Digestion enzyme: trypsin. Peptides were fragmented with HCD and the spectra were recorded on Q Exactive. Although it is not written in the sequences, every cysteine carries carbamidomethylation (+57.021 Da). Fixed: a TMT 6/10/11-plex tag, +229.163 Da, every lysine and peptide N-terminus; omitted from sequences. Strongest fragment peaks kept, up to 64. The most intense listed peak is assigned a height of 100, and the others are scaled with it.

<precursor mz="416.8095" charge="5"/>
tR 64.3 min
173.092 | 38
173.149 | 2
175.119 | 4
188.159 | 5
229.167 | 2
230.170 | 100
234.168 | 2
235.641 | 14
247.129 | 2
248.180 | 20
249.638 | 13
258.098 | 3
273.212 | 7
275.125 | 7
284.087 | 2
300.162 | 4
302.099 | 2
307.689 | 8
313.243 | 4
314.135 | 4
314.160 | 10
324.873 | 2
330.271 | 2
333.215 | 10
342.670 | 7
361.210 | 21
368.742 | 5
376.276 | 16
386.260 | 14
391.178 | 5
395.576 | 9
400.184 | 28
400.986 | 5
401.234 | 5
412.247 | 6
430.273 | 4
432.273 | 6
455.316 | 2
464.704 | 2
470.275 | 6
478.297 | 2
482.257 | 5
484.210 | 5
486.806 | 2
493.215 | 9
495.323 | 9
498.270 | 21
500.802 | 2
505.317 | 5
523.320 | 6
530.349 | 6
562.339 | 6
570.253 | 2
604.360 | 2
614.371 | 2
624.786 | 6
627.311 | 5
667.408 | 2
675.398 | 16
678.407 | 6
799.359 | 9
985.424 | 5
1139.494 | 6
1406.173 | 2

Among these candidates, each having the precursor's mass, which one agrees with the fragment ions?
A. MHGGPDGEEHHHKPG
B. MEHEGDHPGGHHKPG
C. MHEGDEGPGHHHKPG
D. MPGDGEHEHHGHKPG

C, i.e. MHEGDEGPGHHHKPG. b and y ions matched: 8 for A, 7 for B, 16 for C and 4 for D.

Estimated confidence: 99%
Ion assignments:
m/z 173.092: y2
m/z 230.170: cleaved tag
m/z 249.638: b2^2+
m/z 284.087: internal EGD-H2O
m/z 302.099: internal EGD
m/z 314.160: b3^2+
m/z 333.215: a1
m/z 342.670: b4^2+
m/z 361.210: b1
m/z 391.178: b5-H2O^2+
m/z 400.184: b5^2+
m/z 464.704: b6^2+
m/z 470.275: a2
m/z 484.210: b7-H2O^2+
m/z 493.215: b7^2+
m/z 498.270: b2
m/z 530.349: y3
m/z 570.253: b9^2+
m/z 627.311: b3
m/z 667.408: y4
m/z 799.359: b5
m/z 985.424: b7
m/z 1139.494: b9